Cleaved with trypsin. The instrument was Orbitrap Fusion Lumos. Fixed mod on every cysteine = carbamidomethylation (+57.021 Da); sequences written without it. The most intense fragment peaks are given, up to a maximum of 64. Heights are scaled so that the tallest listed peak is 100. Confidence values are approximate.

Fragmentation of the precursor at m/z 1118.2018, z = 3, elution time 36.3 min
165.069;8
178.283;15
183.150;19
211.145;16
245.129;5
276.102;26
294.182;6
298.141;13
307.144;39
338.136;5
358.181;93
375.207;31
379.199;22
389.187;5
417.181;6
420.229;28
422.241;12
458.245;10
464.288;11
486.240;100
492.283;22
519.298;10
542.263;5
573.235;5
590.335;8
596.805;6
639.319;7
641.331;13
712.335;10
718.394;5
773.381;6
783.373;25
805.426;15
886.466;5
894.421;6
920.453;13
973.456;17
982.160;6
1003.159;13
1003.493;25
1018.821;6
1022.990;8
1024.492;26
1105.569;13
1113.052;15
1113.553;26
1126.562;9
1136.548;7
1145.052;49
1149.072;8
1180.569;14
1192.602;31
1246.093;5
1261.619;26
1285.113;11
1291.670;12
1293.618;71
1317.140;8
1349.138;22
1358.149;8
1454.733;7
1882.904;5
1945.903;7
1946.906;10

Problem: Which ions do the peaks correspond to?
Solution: y2 +CK = 307.144, y3 +I = 420.229, y4 +V = 519.298, y5 +A = 590.335, y7 +GA = 718.394, y8 +S = 805.426, y9 +D = 920.453, y11 +GK = 1105.569, y12 +S = 1192.602, y12^2 = 596.805, y13 +V = 1291.670, y14 +Y = 1454.733, y17^2 +GM[+15.9949]E = 894.421, y19 +GT = 1945.903, y19^2 = 973.456, y20^2 +V = 1022.990, y22^2 +PF = 1145.052, y23^2 +A = 1180.569, y25^2 +PE = 1293.618, y29^3 = 1024.492, b4 = 379.199, b5 +L = 492.283, b6 +M[+15.9949] = 639.319, y22-CH4SO^2 = 1113.052, y22-NH3^2 = 1136.548, y25-CH4SO^2 = 1261.619, y25-NH3^2 = 1285.113, y26-NH3^2 = 1349.138, a5 = 464.288, internal-PL-CO = 183.150, internal-PL = 211.145, internal-PF = 245.129, internal-M[+15.9949]Q = 276.102, internal-PEA = 298.141, internal-PLM[+15.9949] = 358.181, internal-LM[+15.9949]Q = 389.187, internal-PLM[+15.9949]Q = 486.240, internal-PEAPF = 542.263, internal-PEAPFV = 641.331, internal-PLM[+15.9949]QPE = 712.335, y22-CH4SO^2 M+1 = 1113.553, y19 M+1 = 1946.906

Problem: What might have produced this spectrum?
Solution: [-17.0265]-QAVPLM[+15.9949]QPEAPFVGTGM[+15.9949]EYVSGKDSGAAVICK - firm